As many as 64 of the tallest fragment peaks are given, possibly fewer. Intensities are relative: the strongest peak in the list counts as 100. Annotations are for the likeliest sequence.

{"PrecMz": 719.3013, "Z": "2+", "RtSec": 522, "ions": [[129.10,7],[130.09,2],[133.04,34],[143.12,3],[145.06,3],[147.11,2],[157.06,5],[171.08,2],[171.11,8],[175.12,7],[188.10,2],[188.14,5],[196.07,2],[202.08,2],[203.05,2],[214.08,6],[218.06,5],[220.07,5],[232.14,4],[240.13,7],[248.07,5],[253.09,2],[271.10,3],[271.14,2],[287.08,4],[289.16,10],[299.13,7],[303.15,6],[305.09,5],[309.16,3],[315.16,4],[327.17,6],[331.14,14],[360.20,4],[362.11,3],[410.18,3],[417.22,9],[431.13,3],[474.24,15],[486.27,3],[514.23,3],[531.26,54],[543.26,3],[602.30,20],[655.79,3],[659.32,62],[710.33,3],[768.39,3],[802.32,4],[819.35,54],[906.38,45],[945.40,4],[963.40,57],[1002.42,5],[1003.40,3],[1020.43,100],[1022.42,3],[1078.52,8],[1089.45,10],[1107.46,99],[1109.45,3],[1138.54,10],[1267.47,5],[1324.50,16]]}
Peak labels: y1 at 175.12 | y2 at 232.14 | y3 at 289.16 | y4 at 360.20 | y5 at 417.22 | y6 at 474.24 | y7 at 531.26 | y8 at 602.30 | y9 at 659.32 | y10 at 819.35 | y10++ at 410.18 | y11 at 906.38 | y12 at 963.40 | y13 at 1020.43 | y14 at 1107.46 | y16 at 1324.50 | b2 at 171.11 | b3 at 331.14 | y7-NH3 at 514.23 | y10-NH3 at 802.32 | y12-H2O at 945.40 | y13-H2O at 1002.42 | y13-NH3 at 1003.40 | y14-H2O at 1089.45 | a2 at 143.12 | a3 at 303.15 | int(SG) at 145.06 | int(SGG) at 202.08 | int(GC[Carbamidomethyl]) at 218.06 | int(C[Carbamidomethyl]S-CO) at 220.07 | int(C[Carbamidomethyl]S) at 248.07 | int(GC[Carbamidomethyl]S-H2O) at 287.08 | int(GC[Carbamidomethyl]S) at 305.09 | int(GC[Carbamidomethyl]SG) at 362.11 | C(cam) immonium at 133.04
Putative peptide: LGC[Carbamidomethyl]SGGSC[Carbamidomethyl]GAGGGAGGR (prob. 99%)
Elemental formula: C52H88N22O22S2
Precursor error: -0.3 ppm
Matched intensity: 85%
Cleavages seen: 16 of 16
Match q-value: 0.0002
Observed mass: 1436.588 Da
Order taken from the database: none

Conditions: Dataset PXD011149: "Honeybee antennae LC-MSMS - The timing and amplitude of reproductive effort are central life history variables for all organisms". The origin of the sample is Apis mellifera. Protease used: trypsin. The spectra were recorded on Q Exactive.